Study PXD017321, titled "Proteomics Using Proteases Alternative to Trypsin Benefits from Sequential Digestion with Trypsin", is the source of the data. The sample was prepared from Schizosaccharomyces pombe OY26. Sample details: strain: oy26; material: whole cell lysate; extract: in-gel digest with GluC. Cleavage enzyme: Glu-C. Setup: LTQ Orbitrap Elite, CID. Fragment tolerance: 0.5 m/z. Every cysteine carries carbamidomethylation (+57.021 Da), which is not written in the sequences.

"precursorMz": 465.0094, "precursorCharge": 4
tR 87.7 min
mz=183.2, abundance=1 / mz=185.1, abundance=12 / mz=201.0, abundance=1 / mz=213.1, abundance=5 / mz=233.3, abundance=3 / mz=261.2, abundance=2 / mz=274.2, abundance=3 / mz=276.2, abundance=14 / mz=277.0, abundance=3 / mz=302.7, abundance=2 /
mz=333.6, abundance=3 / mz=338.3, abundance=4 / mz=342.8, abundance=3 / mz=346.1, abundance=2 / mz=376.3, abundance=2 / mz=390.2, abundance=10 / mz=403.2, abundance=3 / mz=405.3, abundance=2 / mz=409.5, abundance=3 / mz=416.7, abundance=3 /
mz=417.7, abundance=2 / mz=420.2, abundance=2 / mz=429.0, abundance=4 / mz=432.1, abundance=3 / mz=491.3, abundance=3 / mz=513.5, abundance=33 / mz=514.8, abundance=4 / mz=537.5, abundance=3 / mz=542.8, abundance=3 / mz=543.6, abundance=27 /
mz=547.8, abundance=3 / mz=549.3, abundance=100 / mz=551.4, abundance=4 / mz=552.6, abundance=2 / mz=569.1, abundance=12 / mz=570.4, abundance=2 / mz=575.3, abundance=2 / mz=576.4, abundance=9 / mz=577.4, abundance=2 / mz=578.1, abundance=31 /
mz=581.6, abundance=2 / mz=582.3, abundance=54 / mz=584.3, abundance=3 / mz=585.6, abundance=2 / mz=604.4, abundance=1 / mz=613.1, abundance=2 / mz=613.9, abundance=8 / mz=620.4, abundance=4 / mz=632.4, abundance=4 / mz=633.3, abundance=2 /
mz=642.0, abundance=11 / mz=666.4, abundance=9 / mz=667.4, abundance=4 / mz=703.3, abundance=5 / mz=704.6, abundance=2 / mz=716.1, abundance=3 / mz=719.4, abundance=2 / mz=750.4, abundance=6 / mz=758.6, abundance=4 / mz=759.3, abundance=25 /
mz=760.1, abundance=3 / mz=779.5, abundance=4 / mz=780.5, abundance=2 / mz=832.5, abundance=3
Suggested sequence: LVKSFGAEVFLDFKKE (0.99)
PTMs: none | Matched intensity: 71% | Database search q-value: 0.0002 | Source protein: Alcohol dehydrogenase (adh1, P00332) | Organism: Schizosaccharomyces pombe | Order taken from the database: S4-F5, V9-F10, F13-K14, K15-E16
Annotation:
a2: 185.1
b2: 213.1
y2: 276.2
y5++: 333.6
y6++: 390.2
y8++: 513.5
y14+++: 549.3
y4: 551.4
y4 M+1: 552.6
y9-H2O++ or y9-NH3++: 569.1
b5: 575.3
y9++: 578.1
y15+++: 582.3
b6: 632.4
b6 M+1: 633.3
y11++: 642.0
y5: 666.4
y5 M+1: 667.4
b7: 703.3
y13++: 759.3
y6: 779.5
y6 M+1: 780.5
b8: 832.5